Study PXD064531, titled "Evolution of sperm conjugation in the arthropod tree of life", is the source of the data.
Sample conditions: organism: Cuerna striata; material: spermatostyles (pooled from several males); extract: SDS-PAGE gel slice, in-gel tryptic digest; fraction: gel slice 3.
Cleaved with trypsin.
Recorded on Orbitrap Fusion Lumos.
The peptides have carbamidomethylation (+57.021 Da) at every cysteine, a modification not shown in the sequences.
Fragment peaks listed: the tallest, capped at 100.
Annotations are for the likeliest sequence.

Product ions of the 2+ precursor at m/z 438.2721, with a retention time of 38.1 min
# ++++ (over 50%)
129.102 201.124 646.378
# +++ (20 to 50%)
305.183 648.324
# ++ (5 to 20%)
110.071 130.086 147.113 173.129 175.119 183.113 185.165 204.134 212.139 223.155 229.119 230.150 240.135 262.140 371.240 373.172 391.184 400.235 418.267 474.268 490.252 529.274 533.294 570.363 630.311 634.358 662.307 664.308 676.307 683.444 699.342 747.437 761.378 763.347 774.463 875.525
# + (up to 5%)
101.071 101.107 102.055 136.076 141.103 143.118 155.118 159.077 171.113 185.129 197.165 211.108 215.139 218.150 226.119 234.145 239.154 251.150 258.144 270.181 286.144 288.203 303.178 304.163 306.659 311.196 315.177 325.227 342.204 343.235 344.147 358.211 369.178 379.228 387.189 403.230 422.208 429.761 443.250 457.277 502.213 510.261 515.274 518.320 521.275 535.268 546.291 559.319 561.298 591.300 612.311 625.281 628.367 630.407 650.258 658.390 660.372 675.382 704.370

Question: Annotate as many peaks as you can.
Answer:
mz,ion
101.107,a1
129.102,y1-H2O
130.086,y1-NH3
147.113,y1
201.124,y2-NH3
218.150,y2
358.211,y4-CH4SO
422.208,y4
429.761,precursor-NH3²⁺
457.277,y5-CH4SO
521.275,y5
570.363,y6-CH4SO
634.358,y6
658.390,b6
683.444,y7-CH4SO
747.437,y7

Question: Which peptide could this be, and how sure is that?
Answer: KLLVGM[+15.9949]AK - confident, 99%

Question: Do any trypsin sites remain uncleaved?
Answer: Yes, 1; the enzyme did not cut after K1.

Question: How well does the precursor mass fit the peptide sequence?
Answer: Computed m/z 438.2728, giving -1.6 ppm error.

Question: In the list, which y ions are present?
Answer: y1, y2, y4, y5, y6 and y7.

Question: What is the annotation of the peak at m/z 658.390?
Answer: For m/z 658.390, the assignment is b6: the first 6 residues (KLLVGM), charge 1+.